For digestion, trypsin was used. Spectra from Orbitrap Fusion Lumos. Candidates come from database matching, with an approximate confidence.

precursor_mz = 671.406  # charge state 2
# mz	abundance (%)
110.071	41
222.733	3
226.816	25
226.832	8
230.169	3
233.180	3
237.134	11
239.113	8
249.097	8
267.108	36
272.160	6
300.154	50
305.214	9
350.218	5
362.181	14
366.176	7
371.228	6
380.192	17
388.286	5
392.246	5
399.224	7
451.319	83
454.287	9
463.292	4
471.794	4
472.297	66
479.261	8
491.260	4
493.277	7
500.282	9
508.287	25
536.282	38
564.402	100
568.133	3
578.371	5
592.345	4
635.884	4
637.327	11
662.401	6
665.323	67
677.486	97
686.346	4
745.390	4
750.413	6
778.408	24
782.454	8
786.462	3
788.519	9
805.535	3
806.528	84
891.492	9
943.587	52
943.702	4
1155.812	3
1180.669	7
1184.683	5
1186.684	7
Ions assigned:
y1 451.319
y2 564.402
y3 677.486
y4 806.528
y5 943.587
y5++ 472.297
y7++ 578.371
y8++ 635.884
b3 300.154
b4 399.224
b5 536.282
b6 665.323
b7 778.408
b8 891.492
y4-H2O 788.519
y5-H2O++ 463.292
a3 272.160
a4 371.228
a5 508.287
a6 637.327
a7 750.413
precursor-H2O++ 662.401
VH internal 237.134
HE-CO internal 239.113
HE-H2O internal 249.097
HE internal 267.108
LVH internal 350.218
HEI-H2O internal 362.181
VHE internal 366.176
HEI internal 380.192
LVHE internal 479.261
HEIL internal 493.277
immonium H 110.071
tag ion 305.214
Assignment: ADLVHEILK[TMTpro]
Estimated confidence: 0.99
Other candidates: none
Chemical formula: C55[13C]7H105N13[15N]2O17
Explained intensity: 87%
Bond coverage: 8 of 8
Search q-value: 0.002
Neutral mass: 1340.797 Da
Residues whose order the peaks leave open: none